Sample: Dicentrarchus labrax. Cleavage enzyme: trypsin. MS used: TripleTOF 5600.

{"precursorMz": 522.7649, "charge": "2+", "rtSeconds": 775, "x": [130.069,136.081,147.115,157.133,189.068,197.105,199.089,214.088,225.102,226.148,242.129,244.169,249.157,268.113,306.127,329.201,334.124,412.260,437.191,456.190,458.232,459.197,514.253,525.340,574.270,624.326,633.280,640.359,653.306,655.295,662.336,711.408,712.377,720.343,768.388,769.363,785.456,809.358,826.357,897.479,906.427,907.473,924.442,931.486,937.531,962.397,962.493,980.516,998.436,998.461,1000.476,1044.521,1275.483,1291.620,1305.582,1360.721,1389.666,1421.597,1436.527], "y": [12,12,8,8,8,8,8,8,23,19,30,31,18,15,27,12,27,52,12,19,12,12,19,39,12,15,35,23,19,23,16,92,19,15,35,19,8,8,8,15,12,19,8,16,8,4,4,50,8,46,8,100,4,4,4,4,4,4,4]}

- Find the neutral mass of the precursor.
  Multiplying (m/z − 1.00728) by 2 gives a neutral mass of 1043.515 Da.

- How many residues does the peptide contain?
  9 residues in total.

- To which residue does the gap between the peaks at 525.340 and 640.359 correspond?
  Gap 115.019: aspartate (D), residue mass 115.027.

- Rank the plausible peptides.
  M[Oxidation]WADIPAPK, 99%

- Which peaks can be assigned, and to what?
  147.115 is y_1, 244.169 is y_2, 306.127 is a_2, 334.124 is b_2, 412.260 is y_4, 456.190 is b_4-CH4SO, 514.253 is precursor-NH3++, 525.340 is y_5, 633.280 is b_5, 640.359 is y_6, 711.408 is y_7, 897.479 is y_8, 1044.521 is precursor